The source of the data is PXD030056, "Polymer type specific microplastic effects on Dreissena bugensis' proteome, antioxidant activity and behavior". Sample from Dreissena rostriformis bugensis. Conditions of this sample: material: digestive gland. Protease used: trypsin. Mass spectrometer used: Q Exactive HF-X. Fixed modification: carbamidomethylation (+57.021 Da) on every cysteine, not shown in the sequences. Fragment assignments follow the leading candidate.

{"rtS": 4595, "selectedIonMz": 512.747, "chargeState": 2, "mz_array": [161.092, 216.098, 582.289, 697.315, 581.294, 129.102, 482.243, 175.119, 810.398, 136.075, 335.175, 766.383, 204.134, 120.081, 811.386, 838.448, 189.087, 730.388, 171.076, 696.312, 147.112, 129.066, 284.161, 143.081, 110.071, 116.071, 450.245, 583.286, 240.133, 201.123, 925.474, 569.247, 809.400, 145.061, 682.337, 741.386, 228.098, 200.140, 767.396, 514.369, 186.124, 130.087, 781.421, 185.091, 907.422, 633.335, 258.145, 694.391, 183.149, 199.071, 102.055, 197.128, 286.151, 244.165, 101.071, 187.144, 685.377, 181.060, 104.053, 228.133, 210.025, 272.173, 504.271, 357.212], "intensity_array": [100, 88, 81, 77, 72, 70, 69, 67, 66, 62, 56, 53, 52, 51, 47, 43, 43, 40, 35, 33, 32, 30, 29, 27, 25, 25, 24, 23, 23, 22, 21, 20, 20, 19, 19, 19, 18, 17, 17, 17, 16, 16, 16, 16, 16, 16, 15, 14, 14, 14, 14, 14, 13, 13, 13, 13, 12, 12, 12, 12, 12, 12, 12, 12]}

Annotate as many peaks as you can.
[(175.12, "y1 +R"), (450.25, "y3 +FQ"), (581.29, "y4 +M"), (696.31, "y5 +D"), (809.40, "y6 +L"), (216.10, "b2 +TN"), (286.15, "y2-NH3"), (199.07, "b2-NH3"), (101.07, "immonium Q"), (104.05, "immonium M"), (120.08, "immonium F")]

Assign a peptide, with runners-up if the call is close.
#1 TNLDMFQR (confidence 99%)